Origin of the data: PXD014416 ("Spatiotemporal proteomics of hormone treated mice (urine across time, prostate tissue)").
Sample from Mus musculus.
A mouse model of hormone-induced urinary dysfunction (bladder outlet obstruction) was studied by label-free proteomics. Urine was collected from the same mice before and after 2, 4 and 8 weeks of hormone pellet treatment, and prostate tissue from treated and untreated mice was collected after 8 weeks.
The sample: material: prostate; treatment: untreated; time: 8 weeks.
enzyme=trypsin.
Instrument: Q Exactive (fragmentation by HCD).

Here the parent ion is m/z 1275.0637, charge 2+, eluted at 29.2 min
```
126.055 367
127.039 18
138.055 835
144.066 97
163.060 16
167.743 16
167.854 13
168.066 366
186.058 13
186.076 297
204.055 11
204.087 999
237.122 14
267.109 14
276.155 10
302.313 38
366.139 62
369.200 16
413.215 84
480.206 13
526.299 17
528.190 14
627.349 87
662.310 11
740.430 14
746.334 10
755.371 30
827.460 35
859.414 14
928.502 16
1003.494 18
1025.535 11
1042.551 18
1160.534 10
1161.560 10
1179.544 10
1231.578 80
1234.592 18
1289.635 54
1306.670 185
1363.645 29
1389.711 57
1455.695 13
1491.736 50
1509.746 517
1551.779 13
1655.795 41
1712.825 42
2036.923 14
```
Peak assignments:
m/z 276.155: y2 +EK
m/z 413.215: y3 +H
m/z 526.299: y4 +I
m/z 627.349: y5 +T
m/z 740.430: y6 +I
m/z 827.460: y7 +S
m/z 928.502: y8 +T
m/z 1042.551: y9 +N
m/z 480.206: b4
m/z 1025.535: y9-NH3
m/z 662.310: b6-H2O
m/z 237.122: a2
m/z 138.055: HexNAc fragment oxonium
m/z 144.066: HexNAc fragment oxonium
m/z 168.066: HexNAc-2H2O oxonium
m/z 186.076: HexNAc-H2O oxonium
m/z 204.087: HexNAc oxonium
m/z 366.139: HexHexNAc oxonium
m/z 528.190: Hex2HexNAc oxonium
m/z 755.371: Y1++
m/z 1306.670: Y0
m/z 1509.746: Y1
m/z 1655.795: Y1+Fuc
m/z 1712.825: Y2
m/z 2036.923: Y4
m/z 267.109: HE internal
ID: TYN(HexNAc3Hex3Fuc1)TSITIHEK via the M+1 peak (confidence 0.90)
Molecular formula: C105H170N18O54; Share of listed intensity explained: 81%; Source protein: Mucin-2 (Fcgbpl1, E9PVG8); Location: 1318-1328